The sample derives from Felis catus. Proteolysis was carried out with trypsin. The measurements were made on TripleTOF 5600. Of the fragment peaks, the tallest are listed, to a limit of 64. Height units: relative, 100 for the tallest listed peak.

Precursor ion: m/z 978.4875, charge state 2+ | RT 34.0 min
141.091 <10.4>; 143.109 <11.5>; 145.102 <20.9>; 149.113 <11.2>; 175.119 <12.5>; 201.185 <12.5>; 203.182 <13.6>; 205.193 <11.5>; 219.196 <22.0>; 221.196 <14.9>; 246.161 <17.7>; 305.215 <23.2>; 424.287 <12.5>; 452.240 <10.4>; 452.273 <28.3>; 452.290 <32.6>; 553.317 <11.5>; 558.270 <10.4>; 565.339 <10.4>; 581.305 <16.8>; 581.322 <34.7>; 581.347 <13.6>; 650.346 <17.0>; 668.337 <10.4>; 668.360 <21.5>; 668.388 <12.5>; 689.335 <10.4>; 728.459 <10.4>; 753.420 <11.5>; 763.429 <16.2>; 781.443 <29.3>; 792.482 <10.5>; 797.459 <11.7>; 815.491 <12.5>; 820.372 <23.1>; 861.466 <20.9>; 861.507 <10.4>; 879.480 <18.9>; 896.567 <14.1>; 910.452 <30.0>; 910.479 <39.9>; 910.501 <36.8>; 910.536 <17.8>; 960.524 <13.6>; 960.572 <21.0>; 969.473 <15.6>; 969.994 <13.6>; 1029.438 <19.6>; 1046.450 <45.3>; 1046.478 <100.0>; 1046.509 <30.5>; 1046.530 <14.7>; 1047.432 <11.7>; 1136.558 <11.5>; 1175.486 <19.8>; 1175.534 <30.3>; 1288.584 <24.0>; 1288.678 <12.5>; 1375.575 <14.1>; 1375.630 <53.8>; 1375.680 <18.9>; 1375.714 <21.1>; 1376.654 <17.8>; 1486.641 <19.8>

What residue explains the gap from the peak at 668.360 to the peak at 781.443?
Measured gap 113.083 versus residue mass 113.084: a match to leucine or isoleucine (L/I).

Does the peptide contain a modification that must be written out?
Yes, the peptide carries an iTRAQ 8-plex tag on the N-terminus.

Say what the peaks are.
175.12 [y1] | 305.22 [cleaved tag] | 424.29 [a1] | 452.27 [b1] | 558.27 [y5-NH3] | 581.32 [b2] | 650.35 [b3-H2O] | 668.36 [b3] | 689.34 [y6] | 763.43 [b4-H2O] | 781.44 [b4] | 820.37 [y7] | 910.48 [b5] | 969.47 [precursor-H2O^2] | 1029.44 [y9-NH3] | 1046.48 [y9] | 1136.56 [b7] | 1175.53 [y10] | 1288.58 [y11] | 1375.63 [y12] | 1486.64 [y13-H2O]

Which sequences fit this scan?
1. [iTRAQ8plex]-FESLEPEMNNQASR (confident)